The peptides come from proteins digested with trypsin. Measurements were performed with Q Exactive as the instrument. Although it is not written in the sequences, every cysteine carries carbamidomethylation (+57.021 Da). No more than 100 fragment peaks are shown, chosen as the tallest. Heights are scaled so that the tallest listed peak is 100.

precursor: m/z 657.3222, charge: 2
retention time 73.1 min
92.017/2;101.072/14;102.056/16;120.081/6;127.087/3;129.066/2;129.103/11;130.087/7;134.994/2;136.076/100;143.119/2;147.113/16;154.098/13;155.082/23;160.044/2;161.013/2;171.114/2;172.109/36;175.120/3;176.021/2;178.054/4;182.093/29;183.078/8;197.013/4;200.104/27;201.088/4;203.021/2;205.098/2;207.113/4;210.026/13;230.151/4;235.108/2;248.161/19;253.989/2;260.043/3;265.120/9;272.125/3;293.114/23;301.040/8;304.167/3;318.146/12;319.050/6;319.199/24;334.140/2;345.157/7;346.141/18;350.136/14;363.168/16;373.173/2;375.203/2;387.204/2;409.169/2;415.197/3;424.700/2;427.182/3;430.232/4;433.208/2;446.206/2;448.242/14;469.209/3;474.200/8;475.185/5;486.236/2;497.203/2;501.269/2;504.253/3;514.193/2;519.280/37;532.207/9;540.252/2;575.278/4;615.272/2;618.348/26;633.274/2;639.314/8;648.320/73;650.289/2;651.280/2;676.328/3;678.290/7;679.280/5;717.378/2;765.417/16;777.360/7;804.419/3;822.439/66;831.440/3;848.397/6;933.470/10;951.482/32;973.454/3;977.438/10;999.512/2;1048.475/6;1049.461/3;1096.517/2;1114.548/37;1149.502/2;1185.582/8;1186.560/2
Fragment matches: 101.072 is a1; 102.056 is Imm-E; 120.081 is Imm-F; 129.103 is y1-H2O; 130.087 is y1-NH3; 136.076 is Imm-Y; 143.119 is VA-CO internal; 147.113 is y1; 171.114 is VA internal; 172.109 is a2; 182.093 is b2-H2O; 183.078 is b2-NH3; 200.104 is b2; 201.088 is AE internal; 205.098 is GF internal; 207.113 is AY-CO internal; 230.151 is y2-H2O; 235.108 is AY internal; 248.161 is y2; 265.120 is YE-CO internal; 272.125 is AEA internal; 293.114 is YE internal; 304.167 is GFV internal; 319.199 is y3; 334.140 is EGF internal; 345.157 is b3-H2O; 346.141 is b3-NH3; 350.136 is YEG internal; 363.168 is b3; 373.173 is AEAT internal; 375.203 is GFVA internal; 430.232 is y4-H2O; 433.208 is EGFV internal; 448.242 is y4; 474.200 is b4-H2O; 475.185 is b4-NH3; 497.203 is YEGF internal; 501.269 is y5-H2O; 519.280 is y5; 532.207 is b5-NH3; 618.348 is y6; 648.320 is parent-H2O^2; 678.290 is b6-H2O; 679.280 is b6-NH3; 765.417 is y7; 777.360 is b7-H2O; 822.439 is y8; 848.397 is b8-H2O; 933.470 is y9-H2O; 951.482 is y9; 977.438 is b9-H2O; 1048.475 is b10-H2O; 1049.461 is b10-NH3; 1114.548 is y10; 1185.582 is y11
Peptide: QAYEGFVAEATK
Match probability: 0.99
Formula: C59H88N14O20
Monoisotopic mass: 1312.6299 Da
Precursor error: -0.1 ppm
Bond coverage: 11 of 11
Order not fixed by the main ion series: none